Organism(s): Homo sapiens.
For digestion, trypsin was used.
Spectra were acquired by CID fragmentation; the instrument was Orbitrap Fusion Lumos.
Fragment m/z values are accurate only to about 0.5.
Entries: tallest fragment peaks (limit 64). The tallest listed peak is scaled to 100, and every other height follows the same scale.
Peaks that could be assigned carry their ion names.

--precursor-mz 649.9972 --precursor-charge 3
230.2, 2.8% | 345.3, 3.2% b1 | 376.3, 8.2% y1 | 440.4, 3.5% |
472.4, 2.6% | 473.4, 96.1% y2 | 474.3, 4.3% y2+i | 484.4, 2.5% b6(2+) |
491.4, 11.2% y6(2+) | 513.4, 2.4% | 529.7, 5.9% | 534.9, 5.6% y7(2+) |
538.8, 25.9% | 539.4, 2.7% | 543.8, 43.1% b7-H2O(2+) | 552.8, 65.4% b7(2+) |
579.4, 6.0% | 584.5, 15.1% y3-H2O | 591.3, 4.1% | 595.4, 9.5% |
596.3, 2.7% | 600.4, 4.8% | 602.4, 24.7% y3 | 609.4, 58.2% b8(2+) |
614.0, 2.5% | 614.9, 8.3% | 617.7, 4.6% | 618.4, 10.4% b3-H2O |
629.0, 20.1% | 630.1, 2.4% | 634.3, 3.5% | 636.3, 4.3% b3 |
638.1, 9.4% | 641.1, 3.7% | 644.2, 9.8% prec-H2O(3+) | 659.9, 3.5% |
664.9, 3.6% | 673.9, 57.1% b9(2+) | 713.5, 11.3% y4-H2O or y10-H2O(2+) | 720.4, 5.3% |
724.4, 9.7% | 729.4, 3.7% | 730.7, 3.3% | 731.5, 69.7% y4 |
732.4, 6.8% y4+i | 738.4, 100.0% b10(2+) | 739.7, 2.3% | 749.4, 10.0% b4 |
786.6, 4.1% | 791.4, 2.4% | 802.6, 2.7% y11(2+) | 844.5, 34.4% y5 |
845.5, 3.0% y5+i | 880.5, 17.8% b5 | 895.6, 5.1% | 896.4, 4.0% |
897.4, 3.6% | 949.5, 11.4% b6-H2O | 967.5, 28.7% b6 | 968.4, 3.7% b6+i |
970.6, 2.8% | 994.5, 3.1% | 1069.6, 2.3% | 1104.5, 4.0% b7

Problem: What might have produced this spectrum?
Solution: [TMT6plex]-DC[Carbamidomethyl]MLMSHLEEPK[TMT6plex]
Assignment confidence: 99%